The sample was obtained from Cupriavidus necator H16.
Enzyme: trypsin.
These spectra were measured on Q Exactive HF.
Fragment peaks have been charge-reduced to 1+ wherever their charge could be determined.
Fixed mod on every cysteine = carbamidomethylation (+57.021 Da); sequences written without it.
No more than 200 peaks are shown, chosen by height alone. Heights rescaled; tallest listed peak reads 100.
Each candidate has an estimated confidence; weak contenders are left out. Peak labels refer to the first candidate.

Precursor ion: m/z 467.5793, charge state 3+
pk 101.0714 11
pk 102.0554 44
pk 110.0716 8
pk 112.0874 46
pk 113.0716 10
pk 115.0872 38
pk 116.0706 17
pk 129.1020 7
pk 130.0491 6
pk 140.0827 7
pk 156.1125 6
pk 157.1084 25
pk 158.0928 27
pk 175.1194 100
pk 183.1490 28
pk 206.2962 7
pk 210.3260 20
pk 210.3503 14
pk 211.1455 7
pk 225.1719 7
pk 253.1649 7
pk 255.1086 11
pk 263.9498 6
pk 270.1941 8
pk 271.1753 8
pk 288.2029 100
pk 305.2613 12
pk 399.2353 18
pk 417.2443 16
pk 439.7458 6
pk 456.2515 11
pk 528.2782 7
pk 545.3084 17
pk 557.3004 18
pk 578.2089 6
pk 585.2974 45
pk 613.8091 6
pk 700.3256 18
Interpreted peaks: y1 +R = 175.1194; y2 +L = 288.2029; y3 +E = 417.2443; y4 +Q = 545.3084; b2 +RI = 270.1941; b3 +E = 399.2353; b4 +G = 456.2515; b5 +E = 585.2974; b6 +D = 700.3256; b10++ = 613.8091; y1-H2O = 157.1084; y1-NH3 = 158.0928; y2-NH3 = 271.1753; y4-NH3 = 528.2782; b2-NH3 = 253.1649; a5 = 557.3004; imm(Q) = 101.0714; imm(E) = 102.0554; imm(R-NH3) = 112.0874
Proposed peptide: RIEGEDRQELR (very strong, 99%)
Mods: none
Theoretical neutral mass: 1399.7168 Da
Matched intensity: 70%
Cleavages seen: 9 of 10
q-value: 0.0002
Neutral mass: 1399.716 Da
Stretches of unproven order: R1-I2